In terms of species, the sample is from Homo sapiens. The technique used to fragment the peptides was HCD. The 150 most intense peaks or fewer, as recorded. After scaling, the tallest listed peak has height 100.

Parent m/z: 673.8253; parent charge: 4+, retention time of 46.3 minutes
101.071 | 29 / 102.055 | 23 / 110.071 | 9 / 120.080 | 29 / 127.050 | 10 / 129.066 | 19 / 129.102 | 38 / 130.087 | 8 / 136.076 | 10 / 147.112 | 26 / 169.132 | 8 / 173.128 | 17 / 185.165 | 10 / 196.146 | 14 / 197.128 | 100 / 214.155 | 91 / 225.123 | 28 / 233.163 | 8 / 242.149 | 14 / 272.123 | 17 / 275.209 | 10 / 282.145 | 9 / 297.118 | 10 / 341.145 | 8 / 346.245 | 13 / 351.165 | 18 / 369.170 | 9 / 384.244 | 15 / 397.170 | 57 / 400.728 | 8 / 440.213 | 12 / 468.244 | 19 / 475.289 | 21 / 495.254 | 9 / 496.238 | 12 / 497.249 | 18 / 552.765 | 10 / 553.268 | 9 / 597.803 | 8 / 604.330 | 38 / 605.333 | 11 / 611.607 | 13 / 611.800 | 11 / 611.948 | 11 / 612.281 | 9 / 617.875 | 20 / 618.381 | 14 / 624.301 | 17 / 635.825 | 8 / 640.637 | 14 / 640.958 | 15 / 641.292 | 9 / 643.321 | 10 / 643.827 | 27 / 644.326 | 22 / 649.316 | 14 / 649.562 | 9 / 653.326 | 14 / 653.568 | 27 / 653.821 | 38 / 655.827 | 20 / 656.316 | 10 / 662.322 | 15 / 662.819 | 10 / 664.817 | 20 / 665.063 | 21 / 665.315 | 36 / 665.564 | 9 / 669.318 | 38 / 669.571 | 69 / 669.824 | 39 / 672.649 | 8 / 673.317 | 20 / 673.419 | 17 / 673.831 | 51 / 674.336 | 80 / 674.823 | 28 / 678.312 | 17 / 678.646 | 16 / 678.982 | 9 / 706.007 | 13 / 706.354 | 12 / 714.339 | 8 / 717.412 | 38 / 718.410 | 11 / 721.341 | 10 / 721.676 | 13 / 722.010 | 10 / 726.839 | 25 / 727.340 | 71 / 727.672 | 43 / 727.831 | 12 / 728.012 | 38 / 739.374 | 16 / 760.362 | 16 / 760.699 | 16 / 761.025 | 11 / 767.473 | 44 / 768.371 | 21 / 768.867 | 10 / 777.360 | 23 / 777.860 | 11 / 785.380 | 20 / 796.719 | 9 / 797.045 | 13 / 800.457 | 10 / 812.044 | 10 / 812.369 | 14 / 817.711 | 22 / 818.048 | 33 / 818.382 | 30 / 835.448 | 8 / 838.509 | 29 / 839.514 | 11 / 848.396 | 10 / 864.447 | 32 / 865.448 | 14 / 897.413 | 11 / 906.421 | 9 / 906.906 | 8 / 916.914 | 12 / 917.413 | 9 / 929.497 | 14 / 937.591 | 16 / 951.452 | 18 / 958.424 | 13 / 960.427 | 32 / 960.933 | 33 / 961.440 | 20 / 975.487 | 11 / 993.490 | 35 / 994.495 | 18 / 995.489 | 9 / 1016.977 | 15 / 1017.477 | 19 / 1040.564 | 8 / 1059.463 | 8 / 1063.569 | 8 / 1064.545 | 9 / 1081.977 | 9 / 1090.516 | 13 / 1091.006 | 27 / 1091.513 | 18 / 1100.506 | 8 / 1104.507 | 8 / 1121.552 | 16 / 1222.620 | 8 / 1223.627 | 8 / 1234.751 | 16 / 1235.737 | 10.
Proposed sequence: QIGDVFISHSQEETQEM[+15.9949]LEEAKK
Match confidence: 99%
Not ruled out: none found
Modified residues: oxidation on M17
Elemental formula: C114H182N30O43S
Mass error: +0.9 ppm
Bond coverage: 17 of 22
Source protein: Prefoldin subunit 4 (PFDN4, Q9NQP4)
Residues: 70-92
Organism: Homo sapiens
Measured neutral mass: 2691.272 Da
Order not shown by the fragments: Q1-I2, G3-D4, S10-E13
Identified fragments: 101.071 a_1, 102.055 imm E, 110.071 imm H, 120.080 imm F, 129.102 y_1-H2O, 130.087 y_1-NH3, 147.112 y_1, 214.155 a_2, 225.123 b_2-NH3, 242.149 b_2, 272.123 internal GDV, 275.209 y_2, 282.145 b_3-NH3, 346.245 y_3, 397.170 b_4-NH3, 475.289 y_4, 495.254 b_5-H2O, 496.238 b_5-NH3, 497.249 y_8 2+, 552.765 y_9-NH3 2+, 553.268 y_9-NH3 2+ 13C, 597.803 b_11-H2O 2+, 604.330 y_5, 605.333 y_5 13C, 611.607 y_15 3+, 611.800 y_10 2+, 640.637 y_16 3+, 643.321 b_6-NH3, 662.322 b_12-H2O 2+, 662.819 b_12-H2O 2+ 13C, 669.318 precursor-H2O 4+, 669.571 precursor-NH3 4+, 669.824 precursor-NH3 4+ 13C, 678.312 y_17 3+, 678.646 y_17 3+ 13C, 678.982 y_17 3+ 13C2, 717.412 y_6, 718.410 y_6 13C, 726.839 b_13-H2O 2+, 727.340 y_18 3+, 727.672 y_18 3+ 13C, 728.012 y_18 3+ 13C2, 760.362 y_19 3+, 760.699 y_19 3+ 13C, 777.360 b_14-H2O 2+, 777.860 b_14-H2O 2+ 13C, 817.711 y_21 3+, 818.048 y_21 3+ 13C, 818.382 y_21 3+ 13C2, 848.396 y_14 2+, 864.447 y_7, 865.448 y_7 13C, 906.421 b_16-NH3 2+, 916.914 y_15 2+, 917.413 y_15 2+ 13C, 929.497 y_8-CH4SO, 960.427 y_16 2+, 960.933 y_16 2+ 13C, 961.440 y_16 2+ 13C2, 975.487 y_8-H2O, 993.490 y_8, 994.495 y_8 13C, 1016.977 y_17 2+, 1017.477 y_17 2+ 13C, 1081.977 y_18-NH3 2+, 1090.516 y_18 2+, 1100.506 b_19-H2O 2+, 1104.507 y_9-NH3, 1121.552 y_9, 1222.620 y_10, 1223.627 y_10 13C